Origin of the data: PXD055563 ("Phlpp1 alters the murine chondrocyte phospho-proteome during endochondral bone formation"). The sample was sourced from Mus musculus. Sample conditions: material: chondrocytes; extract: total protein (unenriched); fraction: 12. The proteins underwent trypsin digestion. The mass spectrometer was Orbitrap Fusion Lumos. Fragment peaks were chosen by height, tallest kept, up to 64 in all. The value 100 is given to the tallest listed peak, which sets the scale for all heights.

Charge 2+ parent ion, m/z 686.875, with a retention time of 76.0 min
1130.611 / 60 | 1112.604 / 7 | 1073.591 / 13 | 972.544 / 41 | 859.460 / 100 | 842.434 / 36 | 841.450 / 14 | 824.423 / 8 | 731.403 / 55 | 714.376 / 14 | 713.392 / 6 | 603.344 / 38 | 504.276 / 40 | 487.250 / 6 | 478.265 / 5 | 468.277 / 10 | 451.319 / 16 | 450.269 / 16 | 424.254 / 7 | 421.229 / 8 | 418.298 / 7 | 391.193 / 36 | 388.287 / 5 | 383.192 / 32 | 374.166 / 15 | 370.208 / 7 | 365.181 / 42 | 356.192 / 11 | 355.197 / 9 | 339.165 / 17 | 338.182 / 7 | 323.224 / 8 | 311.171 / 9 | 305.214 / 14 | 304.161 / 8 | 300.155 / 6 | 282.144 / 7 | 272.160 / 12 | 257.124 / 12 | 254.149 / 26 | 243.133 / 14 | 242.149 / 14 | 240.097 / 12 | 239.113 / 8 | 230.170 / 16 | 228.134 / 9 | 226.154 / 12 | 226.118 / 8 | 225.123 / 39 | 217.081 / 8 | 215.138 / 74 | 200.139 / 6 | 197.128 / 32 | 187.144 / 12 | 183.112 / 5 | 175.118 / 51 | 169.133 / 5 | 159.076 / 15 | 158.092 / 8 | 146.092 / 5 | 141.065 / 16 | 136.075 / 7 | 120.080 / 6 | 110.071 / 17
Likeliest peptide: ELGTIQQVISER
Certainty: 0.99
Mods: none; Molecular formula: C58H101N17O21; Calculated monoisotopic mass: 1371.7358 Da; Share of listed intensity explained: 71%; Cleavages seen: 10 of 11; Protein match: Collagen alpha-3(VI) chain (Col6a3, E9PWQ3); Location: 1190-1201
Assignments: 175.118 -> y(1), 304.161 -> y(2), 391.193 -> y(3), 504.276 -> y(4), 603.344 -> y(5), 731.403 -> y(6), 859.460 -> y(7), 972.544 -> y(8), 1073.591 -> y(9), 1130.611 -> y(10), 243.133 -> b(2), 300.155 -> b(3), 158.092 -> y(1)-NH3, 374.166 -> y(3)-NH3, 487.250 -> y(4)-NH3, 713.392 -> y(6)-H2O, 714.376 -> y(6)-NH3, 841.450 -> y(7)-H2O, 842.434 -> y(7)-NH3, 421.229 -> y(7)-H2O++, 478.265 -> y(8)-NH3++, 1112.604 -> y(10)-H2O, 225.123 -> b(2)-H2O, 282.144 -> b(3)-H2O, 383.192 -> b(4)-H2O, 215.138 -> a(2), 272.160 -> a(3), 141.065 -> int. GT-H2O, 159.076 -> int. GT, 200.139 -> int. QV-CO, 217.081 -> int. SE, 228.134 -> int. QV, 242.149 -> int. IQ, 257.124 -> int. QQ, 356.192 -> int. QQV, 370.208 -> int. IQQ